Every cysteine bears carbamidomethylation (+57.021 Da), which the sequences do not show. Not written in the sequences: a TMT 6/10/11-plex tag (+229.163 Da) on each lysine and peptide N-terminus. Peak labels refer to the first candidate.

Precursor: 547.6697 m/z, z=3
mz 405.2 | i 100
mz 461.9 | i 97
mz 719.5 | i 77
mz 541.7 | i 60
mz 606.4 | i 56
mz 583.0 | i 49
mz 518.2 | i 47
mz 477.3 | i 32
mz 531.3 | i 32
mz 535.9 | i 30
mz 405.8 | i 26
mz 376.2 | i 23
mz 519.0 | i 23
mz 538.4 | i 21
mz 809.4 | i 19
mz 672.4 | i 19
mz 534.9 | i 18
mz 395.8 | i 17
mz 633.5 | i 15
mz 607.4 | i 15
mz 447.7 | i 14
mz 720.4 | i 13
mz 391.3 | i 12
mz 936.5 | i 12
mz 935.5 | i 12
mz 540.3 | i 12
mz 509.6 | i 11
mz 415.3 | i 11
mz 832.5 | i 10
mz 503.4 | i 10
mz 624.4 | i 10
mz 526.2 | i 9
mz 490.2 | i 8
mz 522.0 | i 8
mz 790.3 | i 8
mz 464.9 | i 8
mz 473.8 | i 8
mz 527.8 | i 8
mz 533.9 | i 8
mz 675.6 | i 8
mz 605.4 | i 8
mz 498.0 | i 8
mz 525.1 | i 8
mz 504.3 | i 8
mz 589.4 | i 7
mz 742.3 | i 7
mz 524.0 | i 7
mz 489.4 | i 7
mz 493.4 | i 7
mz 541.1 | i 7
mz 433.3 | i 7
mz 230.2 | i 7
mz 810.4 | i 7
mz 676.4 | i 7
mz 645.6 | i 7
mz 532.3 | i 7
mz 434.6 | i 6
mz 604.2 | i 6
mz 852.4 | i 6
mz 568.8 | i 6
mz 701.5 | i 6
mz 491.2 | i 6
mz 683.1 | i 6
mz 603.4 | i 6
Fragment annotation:
y1 376.2
b5++ 405.2
b6++ 461.9
y2 477.3
b7-H2O++ 509.6
b7++ 518.2
y7-H2O++ 533.9
prec-H2O+++ 541.7
b8++ 583.0
y3-NH3 589.4
y3 606.4
y3 M+1 607.4
b9-H2O++ 624.4
b9++ 633.5
b4 672.4
y4-H2O 701.5
y4 719.5
y4 M+1 720.4
b5 809.4
b5 M+1 810.4
y5 832.5
Assignment: ILTDHILETK (prob. 99%)
Mods: only the fixed ones
Mass error: -2.5 ppm
Cleavages seen: 6 of 9
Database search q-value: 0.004
Specificity: one end was not made by the enzyme
Residues the ladder does not order: I1-D4

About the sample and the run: Material from Rattus norvegicus was analysed. Rats were fed a choline-deficient L-amino acid-defined (CDAA) diet with cholesterol to induce NASH or a choline-supplemented (CSAA) control diet, and liver and plasma were profiled by TMT proteomics at 12 weeks to find fibrosis-predictive plasma biomarkers. Healthy and diseased animals were distributed equally across TMT plexes, and the results were integrated with liver RNA-Seq and histology. Conditions of this sample: strain: Han Wistar (RjHan:WI); time: 12 weeks on diet; diet: CDAA and CSAA animals mixed in one TMT plex. Proteolytic enzyme: trypsin. Note that the data were acquired on Orbitrap Fusion Lumos with CID fragmentation. MS2 resolution: low (0.5 m/z tolerance).